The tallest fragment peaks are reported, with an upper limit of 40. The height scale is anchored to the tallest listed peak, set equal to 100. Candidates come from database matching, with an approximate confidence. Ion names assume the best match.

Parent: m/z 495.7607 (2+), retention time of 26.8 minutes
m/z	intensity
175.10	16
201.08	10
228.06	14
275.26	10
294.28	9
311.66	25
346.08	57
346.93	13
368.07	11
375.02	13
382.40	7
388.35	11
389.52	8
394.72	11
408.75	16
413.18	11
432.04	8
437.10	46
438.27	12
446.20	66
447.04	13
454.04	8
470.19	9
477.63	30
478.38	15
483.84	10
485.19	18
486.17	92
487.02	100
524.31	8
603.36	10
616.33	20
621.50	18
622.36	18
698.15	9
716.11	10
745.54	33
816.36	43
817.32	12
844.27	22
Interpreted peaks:
m/z 175.10: b2
m/z 228.06: b3-H2O
m/z 275.26: y2
m/z 375.02: b4
m/z 388.35: y3
m/z 408.75: y7++
m/z 470.19: y4-NH3
m/z 487.02: p-H2O++
m/z 603.36: b6
m/z 616.33: y5
m/z 698.15: b7-H2O
m/z 716.11: b7
m/z 745.54: y6
m/z 816.36: y7
m/z 817.32: y7 isotope
m/z 844.27: b8
Top hit: SSAEEVLQK, 99%
Formula: C41H71N11O17
Monoisotopic mass: 989.5029 Da
Mass error: +3.9 ppm
Protein's organism: Homo sapiens
Measured neutral mass: 989.507 Da
Specificity: one end was not made by the enzyme

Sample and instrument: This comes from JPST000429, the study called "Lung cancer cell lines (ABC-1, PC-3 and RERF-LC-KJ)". This sample is of Homo sapiens origin. Recorded for this sample: strain: RERF-LC-KJ; material: cells; health: lung adenocarcinoma. enzyme=trypsin. Spectra from LTQ Orbitrap, fragmentation method CID. Low-resolution MS/MS; allow 0.5 m/z on fragment masses.